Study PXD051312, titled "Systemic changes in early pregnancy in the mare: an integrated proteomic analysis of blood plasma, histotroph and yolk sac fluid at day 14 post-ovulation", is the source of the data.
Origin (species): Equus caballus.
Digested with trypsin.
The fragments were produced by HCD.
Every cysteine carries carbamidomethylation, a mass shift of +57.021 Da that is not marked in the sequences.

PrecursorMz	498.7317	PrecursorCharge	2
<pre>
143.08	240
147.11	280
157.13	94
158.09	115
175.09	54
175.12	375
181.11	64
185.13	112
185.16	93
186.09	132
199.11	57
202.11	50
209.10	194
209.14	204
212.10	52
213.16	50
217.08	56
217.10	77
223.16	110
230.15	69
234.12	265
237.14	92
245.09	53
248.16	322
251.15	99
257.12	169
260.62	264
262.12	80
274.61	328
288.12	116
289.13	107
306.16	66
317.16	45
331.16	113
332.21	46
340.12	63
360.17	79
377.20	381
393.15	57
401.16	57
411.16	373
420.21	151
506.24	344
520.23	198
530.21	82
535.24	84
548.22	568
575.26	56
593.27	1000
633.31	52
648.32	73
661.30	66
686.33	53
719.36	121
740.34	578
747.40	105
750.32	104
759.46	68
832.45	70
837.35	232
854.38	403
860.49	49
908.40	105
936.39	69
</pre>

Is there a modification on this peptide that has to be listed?
No, none.

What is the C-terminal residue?
R, that is, arginine.

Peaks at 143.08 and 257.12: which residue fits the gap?
The distance between the peaks is 114.04, which fits the residue mass of asparagine (N), 114.04.

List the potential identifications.
1. AANFSEAMR [confident]

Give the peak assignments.
mz,ion
143.08,b2
158.09,y1-NH3
175.12,y1
186.09,int. AN
217.08,int. SE
234.12,int. NF-CO
257.12,b3
262.12,int. NF
288.12,int. SEA
289.13,y2-NH3
306.16,y2
360.17,y3-NH3
377.20,y3
506.24,y4
575.26,y5-H2O
593.27,y5
740.34,y6
837.35,y7-NH3
854.38,y7
908.40,y8-NH3

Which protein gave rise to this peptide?
phosphopyruvate hydratase (ENO1, A0A3Q2IEM4), residues 298 to 306 (shared; other genes: 1).

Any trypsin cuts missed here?
None.

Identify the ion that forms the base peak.
The peak at m/z 593.27 is y5: the last 5 residues (SEAMR), charge 1+.

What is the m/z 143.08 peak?
At m/z 143.08: b2, corresponding to the first 2 residues (AA), charge 1+.